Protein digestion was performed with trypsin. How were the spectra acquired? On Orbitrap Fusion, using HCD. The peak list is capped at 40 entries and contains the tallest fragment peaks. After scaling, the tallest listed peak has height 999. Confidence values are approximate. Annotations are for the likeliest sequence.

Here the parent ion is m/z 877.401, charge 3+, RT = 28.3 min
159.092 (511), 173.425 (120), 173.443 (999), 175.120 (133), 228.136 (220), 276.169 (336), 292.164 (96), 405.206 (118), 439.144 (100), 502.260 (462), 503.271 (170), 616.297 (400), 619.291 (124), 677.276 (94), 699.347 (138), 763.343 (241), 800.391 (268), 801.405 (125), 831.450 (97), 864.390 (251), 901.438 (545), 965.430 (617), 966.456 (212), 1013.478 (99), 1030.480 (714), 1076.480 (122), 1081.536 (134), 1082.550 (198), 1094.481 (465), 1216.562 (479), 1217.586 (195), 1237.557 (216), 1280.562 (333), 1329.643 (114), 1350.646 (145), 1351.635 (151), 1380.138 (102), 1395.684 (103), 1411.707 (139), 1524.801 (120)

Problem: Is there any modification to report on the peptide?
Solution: Yes, it is modified: oxidation on M7 and oxidation on M17.

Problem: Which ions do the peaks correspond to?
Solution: immonium W (159.092), y1 (175.120), GLG internal (228.136), y2 (276.169), b2 (292.164), y3 (405.206), y4 (502.260), y5 (616.297), b11²⁺ (619.291), y6-CH4SO (699.347), y6 (763.343), y7-CH4SO (800.391), y7 (864.390), y8-CH4SO (901.438), y8 (965.430), y9-CH4SO (1030.480), y9-H2O (1076.480), y9 (1094.481), y10-CH4SO (1216.562), b11 (1237.557), y10 (1280.562), y11-CH4SO (1329.643), b12 (1350.646)

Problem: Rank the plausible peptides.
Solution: YKGLGEM(+15.99)NAEQLWETTM(+15.99)NPETR, probability 99%